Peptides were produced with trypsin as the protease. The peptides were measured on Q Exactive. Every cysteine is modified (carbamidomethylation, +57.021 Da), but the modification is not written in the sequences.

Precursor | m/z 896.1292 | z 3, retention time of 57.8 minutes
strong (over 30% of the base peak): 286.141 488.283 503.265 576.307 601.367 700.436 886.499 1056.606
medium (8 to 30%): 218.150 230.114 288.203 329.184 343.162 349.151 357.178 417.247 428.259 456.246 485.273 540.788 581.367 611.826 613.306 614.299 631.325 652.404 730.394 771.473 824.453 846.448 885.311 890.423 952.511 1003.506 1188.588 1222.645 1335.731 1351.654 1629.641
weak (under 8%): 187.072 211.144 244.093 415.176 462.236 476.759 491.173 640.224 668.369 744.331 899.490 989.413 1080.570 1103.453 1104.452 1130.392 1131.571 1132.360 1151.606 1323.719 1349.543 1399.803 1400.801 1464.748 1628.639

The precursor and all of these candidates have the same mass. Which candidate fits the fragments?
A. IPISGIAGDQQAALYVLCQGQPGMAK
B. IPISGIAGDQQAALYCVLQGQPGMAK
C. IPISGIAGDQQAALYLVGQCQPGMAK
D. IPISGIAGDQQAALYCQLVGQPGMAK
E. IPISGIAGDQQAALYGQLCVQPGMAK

Answer: E

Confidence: 0.99
Ions assigned: b2 = 211.144, y2 = 218.150, int AGD = 244.093, int SGIA = 329.184, int YGQ = 349.151, int IAGD = 357.178, int LYGQ = 462.236, y5 = 503.265, b6 = 581.367, y6-NH3 = 614.299, y6 = 631.325, b7 = 652.404, y7 = 730.394, b9 = 824.453, y8 = 890.423, b10 = 952.511, y9 = 1003.506, b11 = 1080.570, y10 = 1131.571, b12 = 1151.606, y11 = 1188.588, b13 = 1222.645, b14 = 1335.731, y12 = 1351.654, y13 = 1464.748